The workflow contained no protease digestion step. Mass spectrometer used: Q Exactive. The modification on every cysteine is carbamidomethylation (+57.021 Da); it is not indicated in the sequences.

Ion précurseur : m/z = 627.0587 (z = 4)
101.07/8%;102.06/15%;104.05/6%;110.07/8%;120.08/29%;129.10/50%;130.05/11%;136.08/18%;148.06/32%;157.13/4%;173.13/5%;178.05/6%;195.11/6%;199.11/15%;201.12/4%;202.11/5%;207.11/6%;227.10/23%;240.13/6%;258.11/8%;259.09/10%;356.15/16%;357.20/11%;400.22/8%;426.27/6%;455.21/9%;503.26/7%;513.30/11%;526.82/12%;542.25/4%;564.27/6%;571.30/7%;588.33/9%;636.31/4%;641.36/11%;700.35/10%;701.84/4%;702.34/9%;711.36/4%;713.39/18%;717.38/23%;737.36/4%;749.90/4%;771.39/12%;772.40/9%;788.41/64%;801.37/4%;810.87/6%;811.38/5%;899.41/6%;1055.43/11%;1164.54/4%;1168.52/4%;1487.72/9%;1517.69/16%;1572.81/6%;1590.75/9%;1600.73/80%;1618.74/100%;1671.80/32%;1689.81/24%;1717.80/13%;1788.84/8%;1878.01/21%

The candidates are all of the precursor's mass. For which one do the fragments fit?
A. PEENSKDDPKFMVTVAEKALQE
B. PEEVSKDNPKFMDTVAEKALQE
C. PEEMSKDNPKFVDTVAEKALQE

The answer is B.

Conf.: confident, 99%
Peak labels: 101.07 = imm. Q | 102.06 = imm. E | 104.05 = imm. M | 120.08 = imm. F | 130.05 = y1-18 | 148.06 = y1 | 173.13 = internal TV-28 | 199.11 = a2 | 201.12 = internal TV | 227.10 = b2 | 258.11 = y2-18 | 259.09 = y2-17 | 356.15 = b3 | 400.22 = internal AEKA | 455.21 = b4 | 542.25 = b5 | 571.30 = y5-17 | 588.33 = y5 | 636.31 = b11^2 | 700.35 = y6-17 | 701.84 = b12^2 | 717.38 = y6 | 771.39 = y7-17 | 788.41 = y7 | 801.37 = b14-17^2 | 899.41 = b8 | 1517.69 = b13 | 1590.75 = a14 | 1600.73 = b14-18 | 1618.74 = b14 | 1689.81 = a15 | 1717.80 = b15 | 1788.84 = b16